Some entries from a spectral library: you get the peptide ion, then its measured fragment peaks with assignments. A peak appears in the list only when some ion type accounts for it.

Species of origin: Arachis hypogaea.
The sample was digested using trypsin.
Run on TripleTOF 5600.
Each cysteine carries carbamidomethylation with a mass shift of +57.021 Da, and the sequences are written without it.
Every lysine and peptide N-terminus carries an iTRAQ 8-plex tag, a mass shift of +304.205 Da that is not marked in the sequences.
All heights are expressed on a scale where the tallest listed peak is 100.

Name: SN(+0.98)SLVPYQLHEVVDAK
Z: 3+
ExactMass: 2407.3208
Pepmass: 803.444
m_z: [136.0722, 397.2436, 451.3163, 507.2670, 522.3460, 637.3782, 707.3939, 806.4554, 877.4804, 964.5645, 970.5148, 1066.5651, 1083.5920]
y: [27, 93, 100, 45, 28, 29, 27, 45, 28, 26, 48, 24, 46]
label: ["Imm-Y", "internal SLVP", "y1", "b2", "y2", "y3", "b4", "b5", "b13-H2O²⁺", "y6", "b15-H2O²⁺", "b7", "y7-H2O"]
Estimated confidence: 0.98

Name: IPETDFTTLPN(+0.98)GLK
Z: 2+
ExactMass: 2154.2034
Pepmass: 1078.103
m_z: [418.3020, 451.3227, 621.4238, 736.4413, 833.5061, 860.4614, 946.5772, 1069.0906, 1322.7399]
y: [61, 13, 31, 18, 100, 23, 14, 18, 15]
label: ["b1", "y1", "y3", "y4", "y5", "b5", "y6", "parent-H2O²⁺", "b9"]
Estimated confidence: 0.98